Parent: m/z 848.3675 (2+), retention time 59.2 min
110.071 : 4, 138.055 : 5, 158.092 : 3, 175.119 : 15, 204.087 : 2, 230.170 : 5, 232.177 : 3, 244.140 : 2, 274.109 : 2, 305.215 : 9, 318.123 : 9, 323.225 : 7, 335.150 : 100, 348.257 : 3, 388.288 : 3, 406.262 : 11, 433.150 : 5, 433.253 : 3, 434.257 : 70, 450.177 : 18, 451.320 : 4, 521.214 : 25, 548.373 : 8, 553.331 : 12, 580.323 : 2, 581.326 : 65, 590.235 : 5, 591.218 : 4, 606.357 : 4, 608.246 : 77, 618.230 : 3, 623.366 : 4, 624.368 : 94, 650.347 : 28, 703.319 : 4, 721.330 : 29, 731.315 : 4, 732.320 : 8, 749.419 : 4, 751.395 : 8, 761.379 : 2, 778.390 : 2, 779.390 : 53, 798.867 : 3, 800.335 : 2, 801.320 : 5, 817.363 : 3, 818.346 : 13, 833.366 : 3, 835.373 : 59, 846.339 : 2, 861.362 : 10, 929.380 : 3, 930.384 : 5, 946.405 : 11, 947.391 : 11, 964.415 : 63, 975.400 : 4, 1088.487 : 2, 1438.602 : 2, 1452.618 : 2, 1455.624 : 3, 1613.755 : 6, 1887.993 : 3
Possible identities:
- [+304.2071]-EFC[+47.9847]ENLSADC[+57.0215]R | very likely, 90%
PTMs: a TMTpro tag on the N-terminus, trioxidation on C3 and carbamidomethylation on C10
Formula: C61[13C]7H107N17[15N]2O27S2
Explained intensity: 69%
Bonds covered: 10 of 10
Protein's organism: Rattus norvegicus
Stretches of unproven order: none
Annotation: y1-NH3 158.092, y1 175.119, whole tag 305.215, y2-NH3 318.123, y2 335.150, a1 406.262, y3-NH3 433.150, b1 434.257, y3 450.177, y4 521.214, a2 553.331, b2 581.326, y5-H2O 590.235, y5-NH3 591.218, y5 608.246, y6-H2O 703.319, y6 721.330, b3 732.320, y7-H2O 817.363, y7-NH3 818.346, a4 833.366, y7 835.373, b4 861.362, y8-H2O 946.405, y8-NH3 947.391, y8 964.415, b5 975.400, b6 1088.487

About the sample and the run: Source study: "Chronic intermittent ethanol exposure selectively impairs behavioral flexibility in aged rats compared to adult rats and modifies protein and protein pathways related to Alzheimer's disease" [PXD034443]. Derived from Rattus norvegicus. Recorded for this sample: material: hippocampus; time: aged (70 weeks old at start); tmt mix: ethanol gavage and water gavage rats; fraction: 4. Protein cleavage by trypsin. Recorded on Q Exactive HF.